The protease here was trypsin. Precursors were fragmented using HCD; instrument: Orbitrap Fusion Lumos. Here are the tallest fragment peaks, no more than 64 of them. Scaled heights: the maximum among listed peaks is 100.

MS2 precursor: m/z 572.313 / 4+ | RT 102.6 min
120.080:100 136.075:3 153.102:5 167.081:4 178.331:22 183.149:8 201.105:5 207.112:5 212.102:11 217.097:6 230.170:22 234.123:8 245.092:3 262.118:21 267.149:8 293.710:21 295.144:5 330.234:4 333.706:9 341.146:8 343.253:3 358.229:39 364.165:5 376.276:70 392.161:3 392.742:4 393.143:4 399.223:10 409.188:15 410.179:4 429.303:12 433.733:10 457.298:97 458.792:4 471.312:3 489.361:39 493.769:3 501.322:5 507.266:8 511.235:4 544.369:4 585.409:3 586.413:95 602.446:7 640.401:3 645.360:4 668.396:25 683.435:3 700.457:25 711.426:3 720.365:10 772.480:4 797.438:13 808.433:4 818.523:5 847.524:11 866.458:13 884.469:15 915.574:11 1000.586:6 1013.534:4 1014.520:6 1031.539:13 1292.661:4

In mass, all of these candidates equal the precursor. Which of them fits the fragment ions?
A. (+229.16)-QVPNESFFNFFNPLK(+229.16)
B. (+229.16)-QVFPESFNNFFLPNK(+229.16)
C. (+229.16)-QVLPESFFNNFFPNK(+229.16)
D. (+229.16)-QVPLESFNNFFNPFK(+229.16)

Choose A, (+229.16)-QVPNESFFNFFNPLK(+229.16). Match counts for b and y ions: 13 for A, 6 for B, 3 for C and 3 for D.

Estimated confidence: very strong, 99%
Explained peaks: 120.08 -> immonium F | 212.10 -> internal PN | 230.17 -> tag ion | 234.12 -> internal FN-CO | 262.12 -> internal FN | 267.15 -> internal FF-CO | 293.71 -> y3++ | 295.14 -> internal FF | 330.23 -> a1 | 341.15 -> internal PNE | 358.23 -> b1 | 376.28 -> y1 | 409.19 -> internal FFN | 429.30 -> a2 | 457.30 -> b2 | 489.36 -> y2 | 586.41 -> y3 | 640.40 -> a4 | 668.40 -> b4 | 683.44 -> y4-NH3 | 700.46 -> y4 | 797.44 -> b5 | 847.52 -> y5 | 866.46 -> b6-H2O | 884.47 -> b6 | 1013.53 -> b7-H2O | 1014.52 -> b7-NH3 | 1031.54 -> b7 | 1292.66 -> b9